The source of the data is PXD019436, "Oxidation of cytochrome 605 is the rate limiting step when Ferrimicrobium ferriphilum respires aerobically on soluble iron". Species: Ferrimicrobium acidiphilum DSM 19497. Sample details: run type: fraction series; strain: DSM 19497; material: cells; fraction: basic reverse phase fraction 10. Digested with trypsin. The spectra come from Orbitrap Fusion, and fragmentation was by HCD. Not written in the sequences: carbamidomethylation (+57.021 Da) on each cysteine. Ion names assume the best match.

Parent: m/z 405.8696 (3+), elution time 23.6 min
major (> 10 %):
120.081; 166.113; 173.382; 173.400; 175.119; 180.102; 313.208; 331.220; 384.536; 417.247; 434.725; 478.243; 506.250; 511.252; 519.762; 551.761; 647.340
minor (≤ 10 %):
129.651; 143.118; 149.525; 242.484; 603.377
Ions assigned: 175.119 is y1 +R | 331.220 is y2 +R | 166.113 is y2(2+) | 434.725 is y7(2+) | 478.243 is y8(2+) +S | 551.761 is y9(2+) +M[Oxidation] | 313.208 is y2-H2O | 519.762 is y9-CH4SO(2+) | 384.536 is precursor-CH4SO(3+) | 120.081 is imm(F)
Match: IM[Oxidation]SGFFADRR
Certainty: firm
Chemical formula: C53H82N16O15S
Calculated mass: 1214.5866 Da
Error: +0.3 ppm
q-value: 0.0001
Organism: Ferrimicrobium acidiphilum
Measured neutral mass: 1214.587 Da
Order not shown by the fragments: G4-D8